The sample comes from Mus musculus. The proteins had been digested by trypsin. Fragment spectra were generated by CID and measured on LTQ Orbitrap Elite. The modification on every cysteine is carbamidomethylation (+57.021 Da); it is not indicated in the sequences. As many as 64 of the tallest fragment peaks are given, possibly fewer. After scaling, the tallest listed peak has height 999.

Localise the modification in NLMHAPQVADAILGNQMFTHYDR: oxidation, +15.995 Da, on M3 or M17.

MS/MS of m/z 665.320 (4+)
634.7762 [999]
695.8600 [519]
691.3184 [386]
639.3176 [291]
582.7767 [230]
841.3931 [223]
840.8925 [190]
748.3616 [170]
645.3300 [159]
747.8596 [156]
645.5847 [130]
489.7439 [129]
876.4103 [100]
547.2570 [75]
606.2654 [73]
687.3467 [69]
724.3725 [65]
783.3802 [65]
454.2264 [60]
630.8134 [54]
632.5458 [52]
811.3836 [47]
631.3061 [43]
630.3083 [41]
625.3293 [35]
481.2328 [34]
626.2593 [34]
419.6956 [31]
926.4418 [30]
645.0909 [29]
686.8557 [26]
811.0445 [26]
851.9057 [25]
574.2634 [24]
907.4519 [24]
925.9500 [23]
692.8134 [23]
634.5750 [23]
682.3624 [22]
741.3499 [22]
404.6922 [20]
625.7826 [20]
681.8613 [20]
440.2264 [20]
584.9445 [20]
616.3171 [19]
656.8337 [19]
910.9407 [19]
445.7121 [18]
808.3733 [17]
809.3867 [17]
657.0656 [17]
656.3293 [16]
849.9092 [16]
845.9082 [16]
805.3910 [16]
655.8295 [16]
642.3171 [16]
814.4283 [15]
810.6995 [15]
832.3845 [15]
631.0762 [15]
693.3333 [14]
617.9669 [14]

M3, not M17, is consistent with y10^2 at 634.7762, b12^2 at 639.3176 and b13^2 at 695.8600. The modification sits at M3, so the peptide is NLM(ox)HAPQVADAILGNQMFTHYDR.

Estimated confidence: confident, 98%
Interpreted peaks:
y10^2 634.7762
b13^2 695.8600
y5 691.3184
b12^2 639.3176
b11^2 582.7767
y14^2 13C 841.3931
y14^2 840.8925
y12^2 13C 748.3616
y12^2 747.8596
b9^2 489.7439
y15^2 876.4103
b10^2 547.2570
y9^2 606.2654
b13-NH3^2 687.3467
b14^2 724.3725
y13^2 783.3802
b8^2 454.2264
b12-H2O^2 13C 630.8134
y21^3 13C 811.3836
b12-H2O^2 630.3083
b9-NH3^2 481.2328
y10-NH3^2 626.2593
y6^2 419.6956
b13-H2O^2 686.8557
y21^3 811.0445
b11-NH3^2 574.2634
b8 907.4519
y16^2 925.9500
b7^2 404.6922
b6-CH4SO 616.3171
b17^2 910.9407
b8-NH3^2 445.7121
b7 808.3733
y14-NH3^2 832.3845